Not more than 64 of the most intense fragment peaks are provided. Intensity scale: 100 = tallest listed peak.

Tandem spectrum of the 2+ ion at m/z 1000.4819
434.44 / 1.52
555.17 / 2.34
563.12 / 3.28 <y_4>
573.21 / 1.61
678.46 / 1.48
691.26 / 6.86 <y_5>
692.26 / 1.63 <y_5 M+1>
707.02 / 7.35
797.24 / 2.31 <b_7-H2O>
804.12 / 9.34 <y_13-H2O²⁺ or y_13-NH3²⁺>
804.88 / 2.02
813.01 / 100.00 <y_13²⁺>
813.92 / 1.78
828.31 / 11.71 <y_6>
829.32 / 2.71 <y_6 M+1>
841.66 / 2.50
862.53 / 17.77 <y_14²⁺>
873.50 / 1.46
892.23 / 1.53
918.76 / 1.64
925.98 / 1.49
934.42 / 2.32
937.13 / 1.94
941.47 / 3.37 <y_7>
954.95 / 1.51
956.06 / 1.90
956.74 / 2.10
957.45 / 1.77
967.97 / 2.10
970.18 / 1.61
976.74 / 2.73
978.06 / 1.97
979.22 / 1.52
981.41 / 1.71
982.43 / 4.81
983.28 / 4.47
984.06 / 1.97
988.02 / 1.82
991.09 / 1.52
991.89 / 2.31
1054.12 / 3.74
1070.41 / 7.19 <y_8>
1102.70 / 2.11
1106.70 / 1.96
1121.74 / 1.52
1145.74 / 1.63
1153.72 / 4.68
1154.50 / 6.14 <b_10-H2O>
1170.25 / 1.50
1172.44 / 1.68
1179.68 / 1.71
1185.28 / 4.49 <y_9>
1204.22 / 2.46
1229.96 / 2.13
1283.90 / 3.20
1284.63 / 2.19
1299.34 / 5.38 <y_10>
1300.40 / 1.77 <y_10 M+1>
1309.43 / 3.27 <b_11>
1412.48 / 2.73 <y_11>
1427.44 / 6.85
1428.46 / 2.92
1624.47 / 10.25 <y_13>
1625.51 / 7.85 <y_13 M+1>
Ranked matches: {"YLVPDLNDEIHQEQMR": "99%"}
Modifications: none; Chemical formula: C86H134N24O29S; Theoretical neutral mass: 1998.9469 Da; Intensity explained: 66%; Backbone bonds with an ion: 10 of 15; Measured neutral mass: 1998.949 Da; Order not fixed by the main ion series: Y1-L2, P4-D5, E13-R16

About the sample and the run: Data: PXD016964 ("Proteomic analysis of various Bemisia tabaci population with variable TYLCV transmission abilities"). The sample was taken from Bemisia tabaci. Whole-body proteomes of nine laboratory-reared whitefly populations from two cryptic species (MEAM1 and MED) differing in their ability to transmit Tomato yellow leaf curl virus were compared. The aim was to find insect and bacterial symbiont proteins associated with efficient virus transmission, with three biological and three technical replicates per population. The peptides come from proteins digested with trypsin. Spectra from LTQ Orbitrap Velos. MS2 resolution: low (0.5 m/z tolerance).